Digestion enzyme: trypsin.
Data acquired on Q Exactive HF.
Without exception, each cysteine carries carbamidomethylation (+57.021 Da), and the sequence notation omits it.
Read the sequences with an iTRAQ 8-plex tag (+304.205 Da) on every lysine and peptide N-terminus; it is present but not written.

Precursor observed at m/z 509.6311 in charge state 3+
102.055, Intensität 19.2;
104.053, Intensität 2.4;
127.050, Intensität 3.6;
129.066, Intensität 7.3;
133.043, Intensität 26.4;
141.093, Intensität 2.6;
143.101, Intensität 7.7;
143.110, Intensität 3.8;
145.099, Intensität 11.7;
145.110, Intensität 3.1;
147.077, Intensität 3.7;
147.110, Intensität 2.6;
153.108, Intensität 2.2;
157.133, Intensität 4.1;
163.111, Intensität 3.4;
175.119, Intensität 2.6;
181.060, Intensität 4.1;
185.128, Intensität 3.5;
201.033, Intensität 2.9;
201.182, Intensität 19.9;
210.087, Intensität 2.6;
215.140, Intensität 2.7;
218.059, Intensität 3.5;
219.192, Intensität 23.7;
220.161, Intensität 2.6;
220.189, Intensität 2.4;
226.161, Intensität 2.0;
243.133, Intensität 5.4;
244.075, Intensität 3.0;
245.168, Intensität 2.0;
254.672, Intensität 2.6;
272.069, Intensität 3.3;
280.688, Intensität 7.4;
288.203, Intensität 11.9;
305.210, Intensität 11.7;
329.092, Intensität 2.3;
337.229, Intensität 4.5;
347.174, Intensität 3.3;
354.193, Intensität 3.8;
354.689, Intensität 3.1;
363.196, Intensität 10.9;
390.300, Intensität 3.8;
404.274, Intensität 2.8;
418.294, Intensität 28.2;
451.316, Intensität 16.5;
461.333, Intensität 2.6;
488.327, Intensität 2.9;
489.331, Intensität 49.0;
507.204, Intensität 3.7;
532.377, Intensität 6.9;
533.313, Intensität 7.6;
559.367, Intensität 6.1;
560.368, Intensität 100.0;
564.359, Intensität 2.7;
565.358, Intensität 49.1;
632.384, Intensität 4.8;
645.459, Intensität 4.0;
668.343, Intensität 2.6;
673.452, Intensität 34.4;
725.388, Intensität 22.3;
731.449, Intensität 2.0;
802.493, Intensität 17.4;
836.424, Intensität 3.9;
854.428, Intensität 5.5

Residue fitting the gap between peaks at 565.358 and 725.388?
The two peaks differ by 160.030; this matches cysteine (C) with carbamidomethylation, residue mass 160.031.

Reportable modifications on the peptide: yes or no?
None to report.

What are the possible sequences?
LAALECGGK (99%)

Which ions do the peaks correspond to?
[(560.37, "b3"), (565.36, "y3"), (489.33, "b2"), (673.45, "b4"), (418.29, "b1"), (133.04, "imm(C(cam))"), (725.39, "y4"), (102.06, "imm(E)"), (802.49, "b5"), (451.32, "y1"), (305.21, "tag ion"), (363.20, "y4++"), (532.38, "a3"), (854.43, "y5"), (243.13, "int LE"), (157.13, "int AL-CO"), (645.46, "a4"), (836.42, "y5-H2O"), (390.30, "a1"), (218.06, "int CG"), (185.13, "int AL"), (254.67, "y2++"), (461.33, "a2"), (226.16, "y1++")]

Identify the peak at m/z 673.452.
At m/z 673.452: b4, corresponding to the first 4 residues (LAAL), charge 1+.

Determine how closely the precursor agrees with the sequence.
Using the theoretical m/z of 509.6322, one obtains an error of -2.2 ppm.

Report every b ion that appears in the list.
b1, b2, b3, b4 and b5.